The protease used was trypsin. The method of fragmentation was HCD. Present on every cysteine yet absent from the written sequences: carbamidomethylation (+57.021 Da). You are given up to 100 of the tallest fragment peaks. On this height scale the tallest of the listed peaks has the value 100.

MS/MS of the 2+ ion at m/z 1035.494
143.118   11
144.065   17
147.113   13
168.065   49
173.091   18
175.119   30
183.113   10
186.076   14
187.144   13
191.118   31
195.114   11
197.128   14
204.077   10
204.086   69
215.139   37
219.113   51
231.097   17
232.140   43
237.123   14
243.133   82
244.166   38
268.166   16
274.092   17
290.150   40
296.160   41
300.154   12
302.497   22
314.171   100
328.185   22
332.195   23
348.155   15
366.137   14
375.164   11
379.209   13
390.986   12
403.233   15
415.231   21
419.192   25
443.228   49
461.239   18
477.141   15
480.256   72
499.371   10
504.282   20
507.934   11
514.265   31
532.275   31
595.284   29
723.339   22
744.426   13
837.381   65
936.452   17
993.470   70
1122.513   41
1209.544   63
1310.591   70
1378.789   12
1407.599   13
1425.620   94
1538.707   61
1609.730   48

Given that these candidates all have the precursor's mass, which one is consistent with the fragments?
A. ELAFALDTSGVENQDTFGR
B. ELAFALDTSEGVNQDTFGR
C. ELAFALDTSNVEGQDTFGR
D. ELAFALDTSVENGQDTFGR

B

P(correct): 0.99
Matched peaks:
| m/z | ion |
|---|---|
| 175.119 | y1 |
| 191.118 | int AF-CO |
| 215.139 | a2 |
| 219.113 | int AF |
| 232.140 | y2 |
| 243.133 | b2 |
| 290.150 | int AFA |
| 296.160 | b3-H2O |
| 300.154 | int ALD |
| 314.171 | b3 |
| 332.195 | int LAF |
| 379.209 | y3 |
| 403.233 | int LAFA |
| 443.228 | b4-H2O |
| 461.239 | b4 |
| 480.256 | y4 |
| 504.282 | a5 |
| 514.265 | b5-H2O |
| 532.275 | b5 |
| 595.284 | y5 |
| 723.339 | y6 |
| 837.381 | y7 |
| 936.452 | y8 |
| 993.470 | y9 |
| 1122.513 | y10 |
| 1209.544 | y11 |
| 1310.591 | y12 |
| 1407.599 | y13-H2O |
| 1425.620 | y13 |
| 1538.707 | y14 |
| 1609.730 | y15 |